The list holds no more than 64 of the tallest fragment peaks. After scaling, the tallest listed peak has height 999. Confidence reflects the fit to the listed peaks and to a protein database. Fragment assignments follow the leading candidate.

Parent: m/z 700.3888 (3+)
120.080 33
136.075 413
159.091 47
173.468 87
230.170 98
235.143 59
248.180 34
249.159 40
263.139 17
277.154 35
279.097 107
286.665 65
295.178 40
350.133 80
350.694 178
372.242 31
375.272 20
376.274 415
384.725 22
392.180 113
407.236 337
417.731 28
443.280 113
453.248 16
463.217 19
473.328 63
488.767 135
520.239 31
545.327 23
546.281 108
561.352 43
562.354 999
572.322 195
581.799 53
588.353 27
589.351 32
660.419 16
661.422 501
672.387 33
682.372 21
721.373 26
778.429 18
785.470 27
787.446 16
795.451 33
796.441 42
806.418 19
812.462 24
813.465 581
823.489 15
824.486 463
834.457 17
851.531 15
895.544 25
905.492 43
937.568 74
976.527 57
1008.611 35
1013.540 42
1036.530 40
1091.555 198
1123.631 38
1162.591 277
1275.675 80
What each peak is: y1 +K[TMT6plex] 376.274, y2 +W 562.354, y3 +V 661.422, y4 +Y 824.486, y5 +L 937.568, y6 +A 1008.611, y7 +D 1123.631, b2 +[TMT6plex]-AA 372.242, b3 +A 443.280, b4 +E 572.322, b6 +QL 813.465, b7 +Y 976.527, b8 +D 1091.555, b9 +A 1162.591, b10 +L 1275.675, y2-NH3 545.327, b5-H2O 682.372, b6-H2O 795.451, b6-NH3 796.441, a6 785.470, int. YV-CO 235.143, int. LY-CO 249.159, int. YV 263.139, int. LY 277.154, int. YD 279.097, int. YDA 350.133, int. LYD 392.180, int. LYDA 463.217, int. QLYD 520.239, Imm-Y 136.075, Imm-W 159.091, whole tag 230.170
Suggested sequence: [TMT6plex]-AAAEQLYDALYVWK[TMT6plex] (confidence 99%)
Modified residues: a TMT 6/10/11-plex tag on the N-terminus and a TMT 6/10/11-plex tag on K14; Species: Chaetomium thermophilum; Measured neutral mass: 2098.145 Da; Cleavage: one end was not made by the enzyme; Stretches of unproven order: A1-A2, Q5-L6

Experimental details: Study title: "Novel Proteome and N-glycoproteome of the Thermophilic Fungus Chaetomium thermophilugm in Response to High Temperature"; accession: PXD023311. Species sampled: Thermochaetoides thermophila. Experimental condition: strain: CGMCC 3.17990; material: mycelium; medium: CCM medium; time: 3 days growth; temperature: 30, 50 and 55 °C mixed in one TMT set; fraction: 12. Protein digestion was performed with trypsin. Tandem mass spectra were obtained on Q Exactive Plus by means of HCD fragmentation.